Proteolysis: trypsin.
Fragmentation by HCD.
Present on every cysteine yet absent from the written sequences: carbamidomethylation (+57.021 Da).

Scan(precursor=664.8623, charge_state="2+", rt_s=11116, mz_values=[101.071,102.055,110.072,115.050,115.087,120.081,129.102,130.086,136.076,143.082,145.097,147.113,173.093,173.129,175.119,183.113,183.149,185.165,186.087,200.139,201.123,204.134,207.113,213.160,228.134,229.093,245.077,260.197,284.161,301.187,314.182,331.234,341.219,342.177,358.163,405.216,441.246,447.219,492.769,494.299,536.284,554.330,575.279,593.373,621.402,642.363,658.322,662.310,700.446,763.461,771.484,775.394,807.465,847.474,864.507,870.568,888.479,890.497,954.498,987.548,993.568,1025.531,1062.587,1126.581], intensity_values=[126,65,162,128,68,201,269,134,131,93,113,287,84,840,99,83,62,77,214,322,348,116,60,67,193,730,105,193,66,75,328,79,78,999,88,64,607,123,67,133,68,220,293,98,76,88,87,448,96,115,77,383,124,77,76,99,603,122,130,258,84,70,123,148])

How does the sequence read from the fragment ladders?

Precursor m/z 664.8623 at 2+ works out to 1327.710 Da neutral mass.

y series, reading in from the C-terminus, initial value water plus a proton (19.018):
y1 147.113: +128.095 = K
y2 204.134: +57.021 = G
y4 447.219: +243.085 = tentatively D + Q, or E + N, or G + W, order unknown
y? 575.279: +128.060 = tentatively Q, or A + G, order unknown
y? 662.310: +87.031 = S
y? 775.394: +113.084 = L/I
y? 888.479: +113.085 = L/I
y? 987.548: +99.069 = V
How far from the last y ion to MH+? 341.17 = unidentified residues

b fragments, read from the N-terminus, starting with one proton (1.007):
b? 115.050: +114.043 = tentatively N, or G + G
b? 229.093: +114.043 = N
b? 342.177: +113.084 = L/I
b? 441.246: +99.069 = V
b? 554.330: +113.084 = L/I

Partial sequence: [gap 114.043]NLVLLS[gap 128.060][gap 243.085]GK. Mass does not tell L from I, so L stands for either.

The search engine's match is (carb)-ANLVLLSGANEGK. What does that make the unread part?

114.043: (carb)-A, 114.043 by calculation
128.060: GA, 128.059 by calculation
243.085: NE, 243.086 by calculation
Calculated mass 1327.710 Da; observed 1327.710 Da.

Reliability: 99%
Identified fragments: b3 (342.177) | internal LS-CO (173.129) | b2 (229.093) | b4 (441.246) | y9 (888.479) | y7 (662.310) | y8 (775.394) | internal LS (201.123) | a3 (314.182) | internal NL-CO (200.139) | y6 (575.279) | y1 (147.113) | y1-H2O (129.102) | y10 (987.548) | b5 (554.330) | internal AN (186.087) | internal NL (228.134) | y1-NH3 (130.086) | b1 (115.050) | y4 (447.219) | y2 (204.134) | internal LS-H2O (183.113) | internal LV-CO (185.165) | internal LV (213.160) | E immonium (102.055)